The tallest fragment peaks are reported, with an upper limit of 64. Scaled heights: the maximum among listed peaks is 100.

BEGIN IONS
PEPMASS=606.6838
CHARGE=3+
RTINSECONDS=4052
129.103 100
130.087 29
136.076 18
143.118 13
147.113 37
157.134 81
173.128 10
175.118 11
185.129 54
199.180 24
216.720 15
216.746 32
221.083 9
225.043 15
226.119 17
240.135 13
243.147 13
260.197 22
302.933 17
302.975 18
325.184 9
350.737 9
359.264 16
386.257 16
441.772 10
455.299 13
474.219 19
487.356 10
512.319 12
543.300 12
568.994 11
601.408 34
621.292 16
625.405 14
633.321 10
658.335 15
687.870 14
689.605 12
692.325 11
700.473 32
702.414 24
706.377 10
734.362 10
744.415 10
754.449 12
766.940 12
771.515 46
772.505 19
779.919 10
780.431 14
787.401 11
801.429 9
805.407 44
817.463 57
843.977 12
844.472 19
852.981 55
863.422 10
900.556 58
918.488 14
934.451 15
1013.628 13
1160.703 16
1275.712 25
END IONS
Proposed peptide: IATEKDFLEAVNKVIK
Match probability: 99%
Runners-up: n/a
PTMs: none
Formula: C83H140N20O25
Calculated monoisotopic mass: 1817.0299 Da
Bonds covered: 15 of 15
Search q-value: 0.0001
Protein match: 26S proteasome regulatory subunit 7 (PSMC2, P35998)
Protein's organism: Homo sapiens
Order taken from the database: none
Fragment assignments:
147.11	y1
260.20	y2
359.26	y3
487.36	y4
601.41	y5
700.47	y6
350.74	y6(2+)
771.52	y7
386.26	y7(2+)
900.56	y8
1013.63	y9
1160.70	y10
1275.71	y11
702.41	y12(2+)
766.94	y13(2+)
817.46	y14(2+)
852.98	y15(2+)
185.13	b2
658.34	b6
805.41	b7
918.49	b8
779.92	b14(2+)
129.10	y1-H2O
130.09	y1-NH3
441.77	y8-H2O(2+)
843.98	y15-H2O(2+)
844.47	y15-NH3(2+)
787.40	b7-H2O
157.13	a2
243.15	int. NK
455.30	int. NKVI
474.22	int. TEKD

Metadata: The biological material was derived from Homo sapiens. The sample: strain: HEK293; material: cells; extract: FLAG immunoprecipitation. Protease for the digest: trypsin. Instrument and fragmentation method: Q Exactive HF, HCD.